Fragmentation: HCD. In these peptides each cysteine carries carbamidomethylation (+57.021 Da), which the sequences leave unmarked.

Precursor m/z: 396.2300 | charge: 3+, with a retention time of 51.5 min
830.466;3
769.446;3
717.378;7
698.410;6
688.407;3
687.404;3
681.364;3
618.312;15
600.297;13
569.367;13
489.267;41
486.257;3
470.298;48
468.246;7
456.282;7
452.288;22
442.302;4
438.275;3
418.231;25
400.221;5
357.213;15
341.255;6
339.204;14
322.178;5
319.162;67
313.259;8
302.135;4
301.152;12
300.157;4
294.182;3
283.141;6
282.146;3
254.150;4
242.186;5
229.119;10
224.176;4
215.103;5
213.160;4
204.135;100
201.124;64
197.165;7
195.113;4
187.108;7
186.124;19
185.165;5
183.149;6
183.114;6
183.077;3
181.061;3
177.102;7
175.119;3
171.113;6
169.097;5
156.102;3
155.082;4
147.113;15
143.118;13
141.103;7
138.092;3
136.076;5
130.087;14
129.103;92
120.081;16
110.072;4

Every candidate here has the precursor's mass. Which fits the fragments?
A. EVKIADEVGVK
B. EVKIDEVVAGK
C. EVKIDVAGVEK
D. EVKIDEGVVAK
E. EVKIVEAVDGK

E; EVKIVEAVDGK.

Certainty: 90%
Fragment annotation: 129.103 y1-H2O, 130.087 y1-NH3, 143.118 AV-CO internal, 147.113 y1, 171.113 AV internal, 185.165 IV-CO internal, 186.124 y2-H2O, 187.108 y2-NH3, 201.124 a2, 204.135 y2, 213.160 IV internal, 215.103 VD internal, 229.119 b2, 242.186 KI internal, 282.146 VEA-H2O internal, 300.157 VEA internal, 301.152 y3-H2O, 302.135 y3-NH3, 319.162 y3, 339.204 b3-H2O, 341.255 VKI internal, 357.213 b3, 400.221 y4-H2O, 418.231 y4, 442.302 a4, 452.288 b4-H2O, 470.298 b4, 489.267 y5, 569.367 b5, 600.297 y6-H2O, 618.312 y6, 698.410 b6, 717.378 y7, 769.446 b7, 830.466 y8